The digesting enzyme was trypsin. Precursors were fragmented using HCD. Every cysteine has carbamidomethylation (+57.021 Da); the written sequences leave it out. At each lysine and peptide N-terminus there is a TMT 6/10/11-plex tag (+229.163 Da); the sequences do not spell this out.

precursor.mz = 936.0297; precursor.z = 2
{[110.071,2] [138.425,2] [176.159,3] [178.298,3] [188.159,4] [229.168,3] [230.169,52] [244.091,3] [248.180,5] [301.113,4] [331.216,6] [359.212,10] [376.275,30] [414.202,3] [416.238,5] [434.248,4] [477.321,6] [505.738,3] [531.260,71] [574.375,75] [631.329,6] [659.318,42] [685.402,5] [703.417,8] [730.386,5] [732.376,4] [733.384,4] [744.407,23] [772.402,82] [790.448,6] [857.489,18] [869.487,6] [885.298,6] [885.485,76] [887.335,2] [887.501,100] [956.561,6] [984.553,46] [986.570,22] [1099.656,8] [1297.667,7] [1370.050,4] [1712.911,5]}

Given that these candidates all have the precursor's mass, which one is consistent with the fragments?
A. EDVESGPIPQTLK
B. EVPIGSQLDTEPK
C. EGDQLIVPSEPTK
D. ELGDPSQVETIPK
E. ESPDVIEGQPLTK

Pick C, EGDQLIVPSEPTK.

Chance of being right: 99%
Ion assignments: y1 +K = 376.28 | y2 +T = 477.32 | y3 +P = 574.38 | y4 +E = 703.42 | y5 +S = 790.45 | y6 +P = 887.50 | y7 +V = 986.57 | y8 +I = 1099.66 | b1 +E = 359.21 | b2 +G = 416.24 | b3 +D = 531.26 | b4 +Q = 659.32 | b5 +L = 772.40 | b6 +I = 885.49 | b7 +V = 984.55 | y4-H2O = 685.40 | y6-H2O = 869.49 | a1 = 331.22 | a5 = 744.41 | a6 = 857.49 | a7 = 956.56 | internal DQ = 244.09 | internal GDQ = 301.11 | intact tag = 230.17